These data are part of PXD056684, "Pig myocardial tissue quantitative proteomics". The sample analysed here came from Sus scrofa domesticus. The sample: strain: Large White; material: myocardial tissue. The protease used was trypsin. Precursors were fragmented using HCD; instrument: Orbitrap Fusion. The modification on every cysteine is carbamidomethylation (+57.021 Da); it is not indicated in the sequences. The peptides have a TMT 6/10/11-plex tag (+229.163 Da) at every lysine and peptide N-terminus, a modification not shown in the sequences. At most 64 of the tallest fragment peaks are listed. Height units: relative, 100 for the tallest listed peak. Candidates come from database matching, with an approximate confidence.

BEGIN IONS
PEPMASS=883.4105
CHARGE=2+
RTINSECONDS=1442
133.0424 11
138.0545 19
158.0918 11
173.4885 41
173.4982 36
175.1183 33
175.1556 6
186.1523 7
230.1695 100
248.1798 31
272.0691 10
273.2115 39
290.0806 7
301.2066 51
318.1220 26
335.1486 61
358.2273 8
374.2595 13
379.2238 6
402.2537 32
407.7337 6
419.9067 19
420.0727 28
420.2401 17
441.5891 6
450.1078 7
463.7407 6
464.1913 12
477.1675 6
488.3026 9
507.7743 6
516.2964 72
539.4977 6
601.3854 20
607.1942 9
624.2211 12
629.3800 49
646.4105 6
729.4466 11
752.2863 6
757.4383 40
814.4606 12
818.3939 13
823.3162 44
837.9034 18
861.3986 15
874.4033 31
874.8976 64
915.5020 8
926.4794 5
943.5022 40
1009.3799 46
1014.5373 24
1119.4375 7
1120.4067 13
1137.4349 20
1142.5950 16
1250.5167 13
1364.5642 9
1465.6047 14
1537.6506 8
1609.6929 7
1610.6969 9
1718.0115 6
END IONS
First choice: ATNLQGEAQCECR (99%)
Modifications: only the fixed ones; Chemical formula: C66[13C]4H117N22[15N]O26S2; Matched intensity: 75%; Cleavages seen: 12 of 12; Order taken from the database: none
Interpreted peaks:
- imm(C(cam)), 133.0424
- y1-NH3, 158.0918
- y1, 175.1183
- tag ion, 230.1695
- int. CE-H2O, 272.0691
- a1, 273.2115
- int. CE, 290.0806
- b1, 301.2066
- y2-NH3, 318.1220
- y2, 335.1486
- a2, 374.2595
- b2, 402.2537
- int. CEC, 450.1078
- y3, 464.1913
- a3, 488.3026
- b3, 516.2964
- a4, 601.3854
- y4-NH3, 607.1942
- y4, 624.2211
- b4, 629.3800
- a5, 729.4466
- y5, 752.2863
- b5, 757.4383
- b6, 814.4606
- y6, 823.3162
- precursor-H2O++, 874.4033
- precursor-NH3++, 874.8976
- a7, 915.5020
- b7-NH3, 926.4794
- b7, 943.5022
- y8, 1009.3799
- b8, 1014.5373
- y9-H2O, 1119.4375
- y9-NH3, 1120.4067
- y9, 1137.4349
- b9, 1142.5950
- y10, 1250.5167
- y11, 1364.5642
- y12, 1465.6047